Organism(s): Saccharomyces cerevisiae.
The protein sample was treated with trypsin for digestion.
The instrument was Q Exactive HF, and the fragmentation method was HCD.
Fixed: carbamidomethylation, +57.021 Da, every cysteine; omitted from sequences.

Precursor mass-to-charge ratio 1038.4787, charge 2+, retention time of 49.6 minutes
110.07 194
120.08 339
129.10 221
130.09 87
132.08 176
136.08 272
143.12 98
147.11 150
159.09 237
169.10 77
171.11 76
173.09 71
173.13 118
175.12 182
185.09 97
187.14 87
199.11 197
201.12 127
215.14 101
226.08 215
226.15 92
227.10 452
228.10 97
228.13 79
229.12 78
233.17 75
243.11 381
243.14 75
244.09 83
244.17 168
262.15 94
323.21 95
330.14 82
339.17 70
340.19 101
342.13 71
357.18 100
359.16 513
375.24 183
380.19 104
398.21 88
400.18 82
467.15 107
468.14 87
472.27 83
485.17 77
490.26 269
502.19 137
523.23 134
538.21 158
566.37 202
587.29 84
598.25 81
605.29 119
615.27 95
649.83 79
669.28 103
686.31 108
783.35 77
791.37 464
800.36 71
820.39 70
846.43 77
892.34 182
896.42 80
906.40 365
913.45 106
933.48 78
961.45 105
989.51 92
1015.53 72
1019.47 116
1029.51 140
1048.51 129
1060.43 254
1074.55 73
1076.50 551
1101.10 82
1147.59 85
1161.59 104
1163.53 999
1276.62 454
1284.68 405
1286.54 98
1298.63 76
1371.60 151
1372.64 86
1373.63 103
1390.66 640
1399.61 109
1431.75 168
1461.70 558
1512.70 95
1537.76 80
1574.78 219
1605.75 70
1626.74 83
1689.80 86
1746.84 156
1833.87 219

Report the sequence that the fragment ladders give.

With m/z 1038.4787 and charge 2+, the precursor has a neutral mass of 2074.943 Da.

Starting from water plus a proton (19.018), the y series reads from the C-terminus:
y1 175.12: +156.10 = R
y2 262.15: +87.03 = S
y3 375.24: +113.09 = L/I
y4 490.26: +115.02 = D
y5 605.29: +115.03 = D
y6 791.37: +186.08 = W
y7 906.40: +115.03 = D
y8 1019.47: +113.07 = L/I
y9 1076.50: +57.03 = G
y10 1163.53: +87.03 = S
y11 1276.62: +113.09 = L/I
y12 1390.66: +114.04 = N
y13 1461.70: +71.04 = A
y14 1574.78: +113.08 = L/I
y15 1689.80: +115.02 = D
y16 1746.84: +57.04 = G
y17 1833.87: +87.03 = S
From the last y ion to the whole peptide (MH+): 242.08 = a gap, not read here

The b series is read from the N-terminus and starts from a proton (1.007):
b2 243.11: +242.10 = a mass that would fit N + Q
b3 330.14: +87.03 = S
b5 502.19: +172.05 = a mass that would fit D + G
b6 615.27: +113.08 = L/I
b7 686.31: +71.04 = A
b8 800.36: +114.05 = N
b9 913.45: +113.09 = L/I

Result: [242.10 Da]SGDLANLSGLDWDDLSR, incomplete where a mass is shown. Each L may be isoleucine.

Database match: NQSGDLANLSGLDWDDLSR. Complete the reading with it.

242.10 = NQ (calculated 242.102)
Whole peptide: calculated 2074.956 Da, measured 2074.943.

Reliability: 90%
Fragment ions:
  1163.53 y10
  1390.66 y12
  1461.70 y13
  1076.50 y9
  791.37 y6
  1276.62 y11
  243.11 b2
  906.40 y7
  490.26 y4
  159.09 Imm-W
  1833.87 y17
  1574.78 y14
  226.08 b2-NH3
  375.24 y3
  175.12 y1
  1746.84 y16
  502.19 b5
  201.12 int(LS)
  605.29 y5
  173.13 int(LS-CO)
  1019.47 y8
  686.31 b7
  913.45 b9
  1373.63 y12-NH3
  669.28 b7-NH3
  357.18 int(GDLA)
  143.12 int(GL-CO)
  615.27 b6
  262.15 y2
  1372.64 y12-H2O
  1689.80 y15
  587.29 y5-H2O
  330.14 b3
  598.25 b6-NH3
  896.42 b9-NH3
  228.13 int(NL)
  229.12 int(DL)
  485.17 b5-NH3
  171.11 int(GL)
  800.36 b8